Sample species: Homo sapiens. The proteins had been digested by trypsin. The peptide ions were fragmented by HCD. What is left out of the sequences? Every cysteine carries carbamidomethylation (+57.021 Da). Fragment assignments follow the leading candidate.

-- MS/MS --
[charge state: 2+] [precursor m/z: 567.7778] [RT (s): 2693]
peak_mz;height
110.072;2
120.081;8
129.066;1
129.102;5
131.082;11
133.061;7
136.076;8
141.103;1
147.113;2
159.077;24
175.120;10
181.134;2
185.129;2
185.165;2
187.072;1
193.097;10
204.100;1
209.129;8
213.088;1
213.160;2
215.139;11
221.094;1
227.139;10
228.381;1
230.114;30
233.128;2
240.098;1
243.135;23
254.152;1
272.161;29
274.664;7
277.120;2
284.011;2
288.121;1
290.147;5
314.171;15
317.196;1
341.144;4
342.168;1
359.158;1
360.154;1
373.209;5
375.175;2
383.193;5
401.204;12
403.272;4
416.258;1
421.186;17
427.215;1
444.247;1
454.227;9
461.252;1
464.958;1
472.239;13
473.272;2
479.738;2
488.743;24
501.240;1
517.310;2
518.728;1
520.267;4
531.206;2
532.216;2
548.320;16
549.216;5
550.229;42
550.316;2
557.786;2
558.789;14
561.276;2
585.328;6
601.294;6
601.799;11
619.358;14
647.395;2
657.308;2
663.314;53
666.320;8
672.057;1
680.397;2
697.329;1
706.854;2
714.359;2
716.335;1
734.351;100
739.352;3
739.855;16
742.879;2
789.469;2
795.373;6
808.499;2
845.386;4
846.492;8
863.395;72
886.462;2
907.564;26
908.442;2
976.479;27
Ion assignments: {"a(2)": 131.08, "b(2)": 159.08, "y(1)": 175.12, "internal-AL": 185.13, "internal-LQ(deam)-28": 215.14, "internal-LQ(deam)": 243.14, "b(3)-18": 254.15, "b(3)": 272.16, "y(2)": 290.15, "internal-ALQ(deam)": 314.17, "a(4)": 373.21, "b(4)-18": 383.19, "b(4)": 401.20, "y(3)": 421.19, "a(5)": 444.25, "b(5)-18": 454.23, "b(5)": 472.24, "y(8)-18^2": 479.74, "y(8)^2": 488.74, "y(4)-18": 532.22, "y(4)": 550.23, "b(6)": 585.33, "y(5)": 663.31, "y(6)-18": 716.34, "y(6)": 734.35, "y(7)-18": 845.39, "y(7)": 863.40, "y(8)": 976.48}
Proposed peptides:
  SALQ(deam)ALEMDR (0.99)
Mods: deamidation on Q4 | Formula: C46H79N13O18S | Precursor error: +2.1 ppm | Intensity explained: 63% | Backbone bonds with an ion: 8 of 9 | Protein match: Spliceosome associated factor 3, U4/U6 recycling protein (SART3, Q15020) | Organism: Homo sapiens | Observed mass: 1133.541 Da | Residues the ladder does not order: S1-A2